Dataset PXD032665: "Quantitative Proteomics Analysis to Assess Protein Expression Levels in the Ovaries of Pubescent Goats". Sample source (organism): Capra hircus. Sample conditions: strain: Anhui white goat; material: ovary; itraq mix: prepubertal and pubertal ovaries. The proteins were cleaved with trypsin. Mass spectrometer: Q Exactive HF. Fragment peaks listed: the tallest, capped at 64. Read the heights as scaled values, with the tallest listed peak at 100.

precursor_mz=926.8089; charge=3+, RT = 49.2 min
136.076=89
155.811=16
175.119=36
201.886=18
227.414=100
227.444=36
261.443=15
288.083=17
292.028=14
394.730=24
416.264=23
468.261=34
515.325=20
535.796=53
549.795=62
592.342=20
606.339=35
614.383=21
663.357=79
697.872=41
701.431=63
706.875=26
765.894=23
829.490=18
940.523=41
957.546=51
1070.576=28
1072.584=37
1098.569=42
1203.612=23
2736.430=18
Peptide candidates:
* [iTRAQ8plex]-TRPEFYLNSYMDQQSVVGAIR (99%)
Formula: C116[13C]7H192N33[15N]O37S | Error: -2.3 ppm | Explained intensity: 66% | Measured neutral mass: 2777.405 Da
Annotated peaks:
m/z 136.076: Imm-Y
m/z 175.119: y1
m/z 394.730: b4²⁺
m/z 416.264: y4
m/z 468.261: b5²⁺
m/z 515.325: y5
m/z 549.795: b6²⁺
m/z 606.339: b7²⁺
m/z 663.357: b8²⁺
m/z 697.872: b9-H2O²⁺
m/z 701.431: y7
m/z 706.875: b9²⁺
m/z 829.490: y8
m/z 940.523: y9-NH3
m/z 957.546: y9
m/z 1072.584: y10
m/z 1098.569: b6
m/z 1203.612: y11